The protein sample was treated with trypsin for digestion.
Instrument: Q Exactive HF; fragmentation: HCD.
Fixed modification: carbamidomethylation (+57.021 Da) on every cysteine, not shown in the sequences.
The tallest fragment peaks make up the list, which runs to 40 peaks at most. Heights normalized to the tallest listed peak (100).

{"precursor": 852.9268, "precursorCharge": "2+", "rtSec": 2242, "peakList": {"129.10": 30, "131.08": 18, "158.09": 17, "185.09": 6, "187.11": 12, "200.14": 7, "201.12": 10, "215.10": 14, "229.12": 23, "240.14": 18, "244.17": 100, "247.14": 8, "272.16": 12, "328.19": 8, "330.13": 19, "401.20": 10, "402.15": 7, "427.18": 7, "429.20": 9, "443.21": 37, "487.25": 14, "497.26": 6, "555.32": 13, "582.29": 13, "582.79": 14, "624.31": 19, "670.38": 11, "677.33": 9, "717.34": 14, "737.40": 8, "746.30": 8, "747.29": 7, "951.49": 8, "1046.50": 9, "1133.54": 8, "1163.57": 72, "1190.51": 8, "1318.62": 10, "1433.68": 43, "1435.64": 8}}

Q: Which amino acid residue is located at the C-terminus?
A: Lysine [K].

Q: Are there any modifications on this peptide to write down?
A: Negative.

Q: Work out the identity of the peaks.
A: 487.25 = y5 | 624.31 = y6 | 737.40 = y7 | 951.49 = y9 | 1163.57 = y11 | 582.29 = y11(2+) | 229.12 = b2 | 328.19 = b3 | 443.21 = b4 | 129.10 = y1-H2O | 187.11 = y2-NH3 | 201.12 = a2 | 330.13 = int DVD | 429.20 = int DVDV | 677.33 = int PDVDIH | 582.79 = y11(2+)+i

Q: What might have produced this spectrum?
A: IDVDVPDVDIHGPEGK (near certain)

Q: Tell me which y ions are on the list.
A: y5, y6, y7, y9 and y11.